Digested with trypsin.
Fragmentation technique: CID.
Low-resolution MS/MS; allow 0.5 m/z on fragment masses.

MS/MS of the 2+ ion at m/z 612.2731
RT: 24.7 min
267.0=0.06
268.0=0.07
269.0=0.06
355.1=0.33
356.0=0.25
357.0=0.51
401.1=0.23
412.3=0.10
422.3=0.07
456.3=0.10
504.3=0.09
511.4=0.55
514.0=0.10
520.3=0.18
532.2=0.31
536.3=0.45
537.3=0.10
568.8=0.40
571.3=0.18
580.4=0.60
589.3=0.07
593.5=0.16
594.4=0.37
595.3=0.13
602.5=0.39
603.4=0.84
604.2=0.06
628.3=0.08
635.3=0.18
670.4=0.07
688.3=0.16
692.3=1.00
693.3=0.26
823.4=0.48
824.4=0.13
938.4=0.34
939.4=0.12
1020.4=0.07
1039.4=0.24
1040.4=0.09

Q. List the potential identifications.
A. SPTDMGVNM(ox)AGK - 99%

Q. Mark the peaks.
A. y7 at 692.3, precursor-18(2+) at 603.4, y8 at 823.4, y5 at 536.3, y11(2+) at 568.8, y9 at 938.4, b5 at 532.2, y7 iso1 at 693.3, y10 at 1039.4, b4 at 401.1, y6 at 635.3, y10(2+) at 520.3, b7 at 688.3, y8 iso1 at 824.4, y9 iso1 at 939.4, y5 iso1 at 537.3, y8(2+) at 412.3, a5 at 504.3, y10 iso1 at 1040.4, b3-18 at 268.0, b10 at 1020.4, y4 at 422.3, b6 at 589.3, b7-18 at 670.4

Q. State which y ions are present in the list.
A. y4, y5, y6, y7, y8, y9, y10 and y11.

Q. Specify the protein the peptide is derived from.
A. Uncharacterized protein, UPF0371 family (SAMN02745229_00002, A0A1M5PIV7, Butyrivibrio fibrisolvens), residues 277 to 288.

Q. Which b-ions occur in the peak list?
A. b4, b5, b6, b7 and b10.